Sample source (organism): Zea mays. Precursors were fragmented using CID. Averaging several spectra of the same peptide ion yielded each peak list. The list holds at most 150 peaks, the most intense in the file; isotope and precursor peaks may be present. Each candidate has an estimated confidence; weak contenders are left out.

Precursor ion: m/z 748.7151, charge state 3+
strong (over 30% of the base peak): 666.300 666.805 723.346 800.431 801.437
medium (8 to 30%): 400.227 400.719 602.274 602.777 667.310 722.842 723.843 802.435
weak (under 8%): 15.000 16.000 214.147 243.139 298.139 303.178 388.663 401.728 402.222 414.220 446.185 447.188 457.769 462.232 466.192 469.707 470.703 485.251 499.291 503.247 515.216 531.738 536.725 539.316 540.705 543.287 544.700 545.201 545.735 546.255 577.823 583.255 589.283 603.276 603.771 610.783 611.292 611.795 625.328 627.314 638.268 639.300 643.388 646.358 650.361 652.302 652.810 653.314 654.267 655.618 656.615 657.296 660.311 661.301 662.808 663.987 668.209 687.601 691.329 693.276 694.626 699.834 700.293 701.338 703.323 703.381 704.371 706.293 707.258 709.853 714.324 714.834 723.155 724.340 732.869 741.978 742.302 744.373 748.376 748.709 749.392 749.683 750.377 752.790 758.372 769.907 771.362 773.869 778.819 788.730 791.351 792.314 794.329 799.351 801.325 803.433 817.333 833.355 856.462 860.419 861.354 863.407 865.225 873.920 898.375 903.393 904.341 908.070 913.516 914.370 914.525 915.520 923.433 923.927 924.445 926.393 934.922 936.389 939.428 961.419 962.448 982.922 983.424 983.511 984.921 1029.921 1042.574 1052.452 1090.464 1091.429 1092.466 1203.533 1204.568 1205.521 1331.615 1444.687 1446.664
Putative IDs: {"GGHGHPYSPAELQLPGFVPQR": "99%"}
Formula: C102H150N30O28
Labelled peaks:
y7	800.431
b13 2+ isotope	666.805
b14 2+ isotope	723.346
b13 2+	666.300
y7 isotope	801.437
b14 2+	722.842
b13 2+ 2nd isotope	667.310
y7 2+	400.719
b12 2+ isotope	602.777
y7 2nd isotope	802.435
b12 2+	602.274
b14 2+ 2nd isotope	723.843
y3	400.227
b10	961.419
b5	446.185
y6	703.381
y8	913.516
y5	646.358
b12 2+ 2nd isotope	603.276
b11 2+	545.735
b15 2+	771.362
b14	1444.687
y8 isotope	914.525
b11	1090.464
y8 2nd isotope	915.520
b12 2+ 3rd isotope	603.771
parent 3+	748.709
b13-H2O 2+	657.296
b11-H2O 2+	536.725
b12	1203.533
b14-NH3 2+ isotope	714.834
y10 2+	577.823
b5 isotope	447.188
b7	706.293
b14 2+ 3rd isotope	724.340
y14 2+	769.907
y7 3rd isotope	803.433
b19-H2O 2+	962.448
int(PAE)	298.139
b16-NH3 2+	791.351
y2	303.178
y4	499.291
b13	1331.615
b14-NH3 2+	714.324